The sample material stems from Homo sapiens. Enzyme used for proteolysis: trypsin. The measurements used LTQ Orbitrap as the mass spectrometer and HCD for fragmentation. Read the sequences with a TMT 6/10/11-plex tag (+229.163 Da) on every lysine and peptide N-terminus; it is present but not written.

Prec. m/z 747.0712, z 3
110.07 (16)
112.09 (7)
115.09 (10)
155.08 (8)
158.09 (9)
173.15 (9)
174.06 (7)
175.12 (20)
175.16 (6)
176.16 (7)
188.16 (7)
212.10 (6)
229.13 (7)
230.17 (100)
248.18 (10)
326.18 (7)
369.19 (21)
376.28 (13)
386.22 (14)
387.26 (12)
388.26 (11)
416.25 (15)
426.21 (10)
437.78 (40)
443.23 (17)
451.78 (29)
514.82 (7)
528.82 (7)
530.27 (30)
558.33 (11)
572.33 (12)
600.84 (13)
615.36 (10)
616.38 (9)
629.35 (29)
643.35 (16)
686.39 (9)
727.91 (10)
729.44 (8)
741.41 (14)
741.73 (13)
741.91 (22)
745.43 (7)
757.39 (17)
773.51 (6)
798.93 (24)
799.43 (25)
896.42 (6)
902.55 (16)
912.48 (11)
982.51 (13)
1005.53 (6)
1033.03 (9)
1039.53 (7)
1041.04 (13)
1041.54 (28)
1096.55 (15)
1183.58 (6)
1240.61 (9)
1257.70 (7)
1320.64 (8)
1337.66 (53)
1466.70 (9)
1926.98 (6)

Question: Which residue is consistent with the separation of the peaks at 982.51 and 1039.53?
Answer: The match is glycine (G): gap 57.02, residue mass 57.02.

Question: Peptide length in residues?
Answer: Residue count: 18.

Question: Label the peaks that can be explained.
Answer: 175.12 is y1; 386.22 is y4; 443.23 is y5; 530.27 is y6; 643.35 is y7; 757.39 is y8; 982.51 is y10; 1039.53 is y11; 1096.55 is y12; 1183.58 is y13; 1240.61 is y14; 1337.66 is y15; 1466.70 is y16; 912.48 is y17^2; 416.25 is b1; 773.51 is b2; 387.26 is b2^2; 902.55 is b3; 451.78 is b3^2; 528.82 is b5^2; 572.33 is b6^2; 600.84 is b7^2; 1257.70 is b8; 629.35 is b8^2; 741.91 is b10^2; 798.93 is b11^2; 158.09 is y1-NH3; 369.19 is y4-NH3; 426.21 is y5-NH3; 1320.64 is y15-NH3; 388.26 is a1; 155.08 is internal PG; 212.10 is internal GGP; 112.09 is immonium R-NH3; 230.17 is whole tag; 799.43 is b11^2 13C

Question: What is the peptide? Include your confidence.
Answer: WKEPGSGGPQNLSGPGGR [99%]